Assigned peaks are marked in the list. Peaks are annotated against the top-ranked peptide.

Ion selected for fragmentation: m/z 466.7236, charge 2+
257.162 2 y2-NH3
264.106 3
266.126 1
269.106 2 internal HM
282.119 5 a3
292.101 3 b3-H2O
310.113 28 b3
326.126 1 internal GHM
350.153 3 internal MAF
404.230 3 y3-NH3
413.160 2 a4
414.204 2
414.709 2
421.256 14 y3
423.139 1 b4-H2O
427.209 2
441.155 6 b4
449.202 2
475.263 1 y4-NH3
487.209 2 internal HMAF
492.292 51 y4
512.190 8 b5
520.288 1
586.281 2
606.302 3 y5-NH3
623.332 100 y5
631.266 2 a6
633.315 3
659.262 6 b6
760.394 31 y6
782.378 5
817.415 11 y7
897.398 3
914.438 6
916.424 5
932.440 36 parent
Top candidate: DGHMAFVR
Probability correct: 0.99
PTMs: none
Chemical formula: C40H61N13O11S
Monoisotopic mass: 931.4334 Da
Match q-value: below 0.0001
Protein's organism: Caulobacter vibrioides
Neutral mass: 931.433 Da
Residues whose order the peaks leave open: V7-R8

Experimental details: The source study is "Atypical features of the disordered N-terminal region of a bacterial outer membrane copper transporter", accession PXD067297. Organism of origin: Caulobacter vibrioides NA1000. Conditions of this sample: strain: NA1000; medium: PYE. The digest was prepared with trypsin. Acquisition instrument: timsTOF Pro.